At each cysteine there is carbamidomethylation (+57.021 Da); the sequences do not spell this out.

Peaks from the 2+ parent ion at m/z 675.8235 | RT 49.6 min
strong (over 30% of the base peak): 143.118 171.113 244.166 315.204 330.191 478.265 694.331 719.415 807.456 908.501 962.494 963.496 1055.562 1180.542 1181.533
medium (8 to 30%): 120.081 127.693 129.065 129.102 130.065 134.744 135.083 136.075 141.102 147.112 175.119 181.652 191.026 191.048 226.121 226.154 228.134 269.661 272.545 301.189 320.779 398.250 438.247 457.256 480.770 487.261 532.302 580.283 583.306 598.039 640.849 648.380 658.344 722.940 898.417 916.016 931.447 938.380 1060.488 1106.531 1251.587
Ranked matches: {"VAGCDQ(+0.98)AAVYAPK": "fairly confident, 95%"}
Formula: C58H91N15O20S
Calculated mass: 1349.6286 Da
Share of listed intensity explained: 37%
Cleavages seen: 10 of 12
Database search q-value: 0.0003
Protein match: 3-oxoacyl-[acyl-carrier-protein] synthase 1 (kasA, P9WQD9)
Neutral mass: 1349.632 Da
Peaks accounted for:
244.166 → y2
1180.542 → y11
719.415 → y7
963.496 → y9
143.118 → a2
171.113 → b2
478.265 → y4
315.204 → y3
1251.587 → y12
648.380 → y6
147.112 → y1
129.102 → y1-H2O
136.075 → immonium Y
228.134 → b3
226.154 → y2-H2O

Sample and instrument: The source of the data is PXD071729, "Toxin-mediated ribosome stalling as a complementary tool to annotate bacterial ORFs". Sample origin: Mycobacterium tuberculosis H37Rv. Digestion was done with trypsin. Instrument of acquisition: Orbitrap Eclipse.